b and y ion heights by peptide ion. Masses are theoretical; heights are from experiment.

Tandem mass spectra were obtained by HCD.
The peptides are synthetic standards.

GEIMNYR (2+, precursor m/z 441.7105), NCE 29
BEGIN PEAKS
[175.119, 14] <y1>
[187.071, 26] <b2>
[300.155, 7] <b3>
[338.182, 8] <y2>
[348.679, 6] <y5 2+>
[452.225, 40] <y3>
[583.266, 100] <y4>
[696.350, 63] <y5>
END PEAKS

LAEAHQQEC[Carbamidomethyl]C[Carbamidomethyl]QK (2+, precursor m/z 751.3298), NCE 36
BEGIN PEAKS
[147.113, 38] <y1>
[185.128, 100] <b2>
[275.171, 13] <y2>
[314.171, 62] <b3>
[385.208, 11] <b4>
[435.202, 55] <y3>
[454.217, 13] <b8 2+>
[522.267, 55] <b5>
[559.229, 72] <y8 2+>
[594.748, 42] <y9 2+>
[595.233, 88] <y4>
[650.326, 48] <b6>
[694.788, 28] <y11 2+>
[724.275, 39] <y5>
[778.384, 16] <b7>
[852.334, 57] <y6>
[907.427, 46] <b8>
[980.392, 67] <y7>
[1117.451, 72] <y8>
[1188.488, 11] <y9>
[1227.488, 11] <b10>
END PEAKS

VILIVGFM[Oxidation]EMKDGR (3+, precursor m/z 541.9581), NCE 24
BEGIN PEAKS
[213.160, 26] <b2>
[232.140, 6] <y2>
[326.244, 11] <b3>
[439.328, 3] <b4>
[515.228, 3] <y8 2+>
[543.739, 18] <y9 2+>
[593.273, 36] <y10 2+>
[649.815, 28] <y11 2+>
[706.357, 100] <y12 2+>
[762.899, 6] <y13 2+>
[882.381, 1] <y7>
[1086.471, 2] <y9>
[1185.539, 2] <y10>
END PEAKS